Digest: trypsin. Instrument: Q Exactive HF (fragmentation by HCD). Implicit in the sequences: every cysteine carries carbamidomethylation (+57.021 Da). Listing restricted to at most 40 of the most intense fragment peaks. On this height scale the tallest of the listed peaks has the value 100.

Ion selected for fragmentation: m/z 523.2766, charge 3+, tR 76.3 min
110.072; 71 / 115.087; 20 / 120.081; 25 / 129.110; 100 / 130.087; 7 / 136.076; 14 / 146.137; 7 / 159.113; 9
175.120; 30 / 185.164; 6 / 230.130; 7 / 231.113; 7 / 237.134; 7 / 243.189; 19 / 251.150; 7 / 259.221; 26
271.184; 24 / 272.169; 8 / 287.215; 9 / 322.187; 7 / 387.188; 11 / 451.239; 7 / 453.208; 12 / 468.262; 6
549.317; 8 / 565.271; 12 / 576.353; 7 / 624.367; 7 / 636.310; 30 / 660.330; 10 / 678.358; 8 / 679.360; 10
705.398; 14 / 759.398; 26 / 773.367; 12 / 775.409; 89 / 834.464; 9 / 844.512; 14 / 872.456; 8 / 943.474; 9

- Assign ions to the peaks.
  110.07: imm(H), 120.08: imm(F), 175.12: y1, 322.19: y2, 387.19: y6++, 565.27: y4, 636.31: y5, 679.36: b6-NH3, 773.37: y6, 943.47: y8

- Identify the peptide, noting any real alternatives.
  QFVHLAVHAENFR
Probability: 99%
Other possibilities: nothing close

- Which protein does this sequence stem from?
  TBC1 domain family member 24 (TBC1D24, Q9ULP9), residues 329 to 341.

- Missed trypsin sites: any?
  None present.